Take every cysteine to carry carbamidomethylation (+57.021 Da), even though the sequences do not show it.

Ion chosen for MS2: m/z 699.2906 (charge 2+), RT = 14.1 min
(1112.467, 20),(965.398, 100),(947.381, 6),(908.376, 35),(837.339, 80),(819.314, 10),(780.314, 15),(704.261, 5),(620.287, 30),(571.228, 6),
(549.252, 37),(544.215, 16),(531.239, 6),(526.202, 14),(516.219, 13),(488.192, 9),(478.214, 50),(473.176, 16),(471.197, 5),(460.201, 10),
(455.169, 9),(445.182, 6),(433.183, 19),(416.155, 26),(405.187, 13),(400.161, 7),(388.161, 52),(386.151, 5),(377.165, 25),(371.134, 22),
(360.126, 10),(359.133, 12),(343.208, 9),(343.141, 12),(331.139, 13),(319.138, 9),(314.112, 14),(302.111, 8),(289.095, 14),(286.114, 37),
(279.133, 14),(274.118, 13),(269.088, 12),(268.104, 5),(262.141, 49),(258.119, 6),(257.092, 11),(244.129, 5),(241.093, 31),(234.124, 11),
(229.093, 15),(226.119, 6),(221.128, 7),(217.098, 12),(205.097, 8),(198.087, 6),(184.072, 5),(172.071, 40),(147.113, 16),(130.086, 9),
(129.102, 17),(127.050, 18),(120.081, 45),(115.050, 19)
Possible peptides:
1. GGGNFGAGCAATDDK | 0.99
Modifications: only the fixed ones; Calculated monoisotopic mass: 1396.5677 Da; Precursor error: -0.8 ppm; Backbone bonds with an ion: 13 of 14; Measured neutral mass: 1396.567 Da; Peptide ends: one end was not made by the enzyme
Fragment matches: 147.113: y1 +K | 262.141: y2 +D | 377.165: y3 +D | 478.214: y4 +T | 549.252: y5 +A | 620.287: y6 +A | 780.314: y7 +C | 837.339: y8 +G | 908.376: y9 +A | 965.398: y10 +G | 1112.467: y11 +F | 115.050: b2 +GG | 172.071: b3 +G | 286.114: b4 +N | 433.183: b5 +F | 129.102: y1-H2O | 130.086: y1-NH3 | 244.129: y2-H2O | 460.201: y4-H2O | 531.239: y5-H2O | 947.381: y10-H2O | 268.104: b4-H2O | 269.088: b4-NH3 | 416.155: b5-NH3 | 473.176: b6-NH3 | 544.215: b7-NH3 | 258.119: a4 | 405.187: a5 | 205.097: int(FG) | 229.093: int(GGN) | 289.095: int(AGC) | 319.138: int(GNF) | 120.081: immonium F

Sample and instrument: Protein digestion was performed with trypsin. The measurements used Q Exactive as the mass spectrometer and HCD for fragmentation.